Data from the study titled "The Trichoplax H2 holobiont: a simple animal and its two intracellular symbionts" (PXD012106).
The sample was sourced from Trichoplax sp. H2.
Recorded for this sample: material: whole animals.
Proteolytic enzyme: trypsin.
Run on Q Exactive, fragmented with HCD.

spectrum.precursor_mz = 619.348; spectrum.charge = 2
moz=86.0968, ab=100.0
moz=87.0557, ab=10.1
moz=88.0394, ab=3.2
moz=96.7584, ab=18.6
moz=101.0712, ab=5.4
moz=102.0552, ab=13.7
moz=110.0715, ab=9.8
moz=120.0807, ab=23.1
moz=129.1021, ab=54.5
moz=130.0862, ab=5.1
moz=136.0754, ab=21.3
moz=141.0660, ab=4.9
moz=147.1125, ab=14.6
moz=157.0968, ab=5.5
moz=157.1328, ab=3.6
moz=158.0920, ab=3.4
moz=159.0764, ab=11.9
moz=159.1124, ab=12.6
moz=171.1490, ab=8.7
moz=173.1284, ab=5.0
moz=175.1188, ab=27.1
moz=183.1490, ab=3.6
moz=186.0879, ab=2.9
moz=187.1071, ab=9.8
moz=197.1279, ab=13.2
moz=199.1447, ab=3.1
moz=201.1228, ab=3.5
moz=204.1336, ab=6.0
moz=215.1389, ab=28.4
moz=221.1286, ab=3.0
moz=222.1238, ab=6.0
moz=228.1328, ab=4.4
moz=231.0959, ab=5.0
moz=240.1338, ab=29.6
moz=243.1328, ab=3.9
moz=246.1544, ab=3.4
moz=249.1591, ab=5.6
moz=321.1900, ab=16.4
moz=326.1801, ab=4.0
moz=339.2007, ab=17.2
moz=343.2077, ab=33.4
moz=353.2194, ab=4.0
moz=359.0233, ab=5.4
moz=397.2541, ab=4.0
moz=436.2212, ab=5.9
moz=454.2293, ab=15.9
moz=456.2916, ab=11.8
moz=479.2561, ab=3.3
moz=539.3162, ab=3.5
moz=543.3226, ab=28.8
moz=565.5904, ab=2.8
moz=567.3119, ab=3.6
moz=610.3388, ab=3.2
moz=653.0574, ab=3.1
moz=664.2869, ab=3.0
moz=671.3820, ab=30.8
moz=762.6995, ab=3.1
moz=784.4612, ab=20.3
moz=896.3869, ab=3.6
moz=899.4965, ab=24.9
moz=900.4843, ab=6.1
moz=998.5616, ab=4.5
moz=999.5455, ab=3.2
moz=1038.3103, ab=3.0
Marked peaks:
ion	m/z
imm L/I	86.0968
imm D	88.0394
imm Q	101.0712
y1-NH3	158.0920
int. SL-CO	173.1284
y1	175.1188
int. SL	201.1228
b2-H2O	222.1238
b2	240.1338
y2	246.1544
b3-H2O	321.1900
y3-NH3	326.1801
b3	339.2007
y3	343.2077
b4-H2O	436.2212
b4	454.2293
y4	456.2916
a5	539.3162
y5	543.3226
b5	567.3119
precursor-H2O²⁺	610.3388
y6	671.3820
y7	784.4612
y8	899.4965
y9	998.5616
Possible sequences:
  [Gln->pyro-Glu]-QKVDLQSLPAR - 99%
Modifications: cyclisation to pyroglutamate on the N-terminus | Formula: C54H92N16O17 | Calculated monoisotopic mass: 1236.6826 Da | Bond coverage: 9 of 10 | From protein: Protein dpy-30 homolog (TRIADDRAFT_57103, B3S0M5) | Location: 51-61 | Measured neutral mass: 1236.681 Da